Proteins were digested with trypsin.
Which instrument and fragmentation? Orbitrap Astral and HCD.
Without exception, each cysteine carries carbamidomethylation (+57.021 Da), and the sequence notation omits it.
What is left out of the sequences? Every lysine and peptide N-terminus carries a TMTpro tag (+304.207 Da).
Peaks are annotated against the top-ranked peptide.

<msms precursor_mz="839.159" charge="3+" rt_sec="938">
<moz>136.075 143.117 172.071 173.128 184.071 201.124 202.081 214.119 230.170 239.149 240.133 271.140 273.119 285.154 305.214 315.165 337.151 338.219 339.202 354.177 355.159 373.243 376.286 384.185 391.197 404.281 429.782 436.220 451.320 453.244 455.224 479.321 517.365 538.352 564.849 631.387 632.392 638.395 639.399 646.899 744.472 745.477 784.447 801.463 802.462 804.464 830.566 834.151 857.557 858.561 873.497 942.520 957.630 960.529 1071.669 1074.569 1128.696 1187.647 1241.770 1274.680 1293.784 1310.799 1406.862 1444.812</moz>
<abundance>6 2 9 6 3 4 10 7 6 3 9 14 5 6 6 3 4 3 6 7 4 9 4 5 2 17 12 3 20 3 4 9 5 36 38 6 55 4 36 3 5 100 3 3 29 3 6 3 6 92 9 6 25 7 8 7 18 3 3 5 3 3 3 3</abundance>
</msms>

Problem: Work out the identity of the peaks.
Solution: imm Y at 136.075, internal NG at 172.071, internal IS-CO at 173.128, internal NS-H2O at 184.071, internal IS at 201.124, internal NS at 202.081, internal VN at 214.119, internal VNG at 271.140, internal NSA at 273.119, internal NGI at 285.154, tag ion at 305.214, internal SIN at 315.165, a1 at 376.286, b1 at 404.281, y1 at 451.320, b2 at 517.365, y2 at 538.352, b3 at 632.392, y3 at 639.399, b4 at 745.477, y4-H2O at 784.447, y4 at 802.462, a5 at 830.566, b5 at 858.561, y5 at 873.497, y6-H2O at 942.520, b6 at 957.630, y6 at 960.529, b7 at 1071.669, y7 at 1074.569, b8 at 1128.696, y8 at 1187.647, b9 at 1241.770, y9 at 1274.680, b10-H2O at 1310.799

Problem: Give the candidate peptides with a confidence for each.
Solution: VLDLIVNGISINSAYTSK [99%]

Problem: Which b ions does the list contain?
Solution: b1, b2, b3, b4, b5, b6, b7, b8 and b9.

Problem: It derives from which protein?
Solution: Plasma membrane calcium-transporting ATPase 4 (ATP2B4, P23634), residues 500 to 517.